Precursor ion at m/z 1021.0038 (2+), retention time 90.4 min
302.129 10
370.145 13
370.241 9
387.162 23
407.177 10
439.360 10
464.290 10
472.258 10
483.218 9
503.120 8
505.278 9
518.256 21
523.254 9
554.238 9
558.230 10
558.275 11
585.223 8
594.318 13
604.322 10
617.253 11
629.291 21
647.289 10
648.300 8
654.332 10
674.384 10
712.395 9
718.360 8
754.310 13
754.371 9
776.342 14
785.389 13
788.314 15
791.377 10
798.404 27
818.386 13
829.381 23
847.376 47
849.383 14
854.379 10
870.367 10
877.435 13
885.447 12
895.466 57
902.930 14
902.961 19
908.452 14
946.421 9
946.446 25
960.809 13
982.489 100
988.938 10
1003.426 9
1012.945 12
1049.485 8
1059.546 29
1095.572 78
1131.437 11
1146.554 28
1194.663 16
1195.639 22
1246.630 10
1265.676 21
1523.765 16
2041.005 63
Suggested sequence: EFQIEEAVISPGFNVFSK (prob. 90%)
Chemical formula: C95H141N21O29; Explained intensity: 57%; Backbone bonds with an ion: 9 of 17; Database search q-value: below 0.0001; Organism: Bos taurus; Precursor neutral mass: 2039.993 Da; Order not fixed by the main ion series: E1-I4, G12-F13, N14-K18
Annotation:
302.129 10 ?
370.145 13 ?
370.241 9 ?
387.162 23 b3-H2O
407.177 10 ?
439.360 10 ?
464.290 10 ?
472.258 10 ?
483.218 9 ?
503.120 8 ?
505.278 9 ?
518.256 21 b4
523.254 9 ?
554.238 9 ?
558.230 10 ?
558.275 11 ?
585.223 8 ?
594.318 13 y5
604.322 10 ?
617.253 11 ?
629.291 21 b5-H2O
647.289 10 b5
648.300 8 ?
654.332 10 ?
674.384 10 ?
712.395 9 ?
718.360 8 ?
754.310 13 ?
754.371 9 ?
776.342 14 b6
785.389 13 ?
788.314 15 ?
791.377 10 ?
798.404 27 y7
818.386 13 ?
829.381 23 b7-H2O
847.376 47 b7
849.383 14 ?
854.379 10 ?
870.367 10 ?
877.435 13 y8-H2O
885.447 12 ?
895.466 57 y8
902.930 14 ?
902.961 19 ?
908.452 14 ?
946.421 9 ?
946.446 25 b8
960.809 13 ?
982.489 100 y9
988.938 10 ?
1003.426 9 ?
1012.945 12 ?
1049.485 8 ?
1059.546 29 b9
1095.572 78 y10
1131.437 11 ?
1146.554 28 b10
1194.663 16 y11
1195.639 22 ?
1246.630 10 ?
1265.676 21 y12
1523.765 16 y14
2041.005 63 precursor

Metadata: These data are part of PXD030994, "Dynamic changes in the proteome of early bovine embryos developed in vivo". Sample source (organism): Bos taurus. Sample conditions: strain: Holstein (donor dams); material: pooled embryos; setting: developed in vivo; time: 8-12 cell stage. Proteins were cut into peptides with trypsin. The peptides were measured on timsTOF Pro.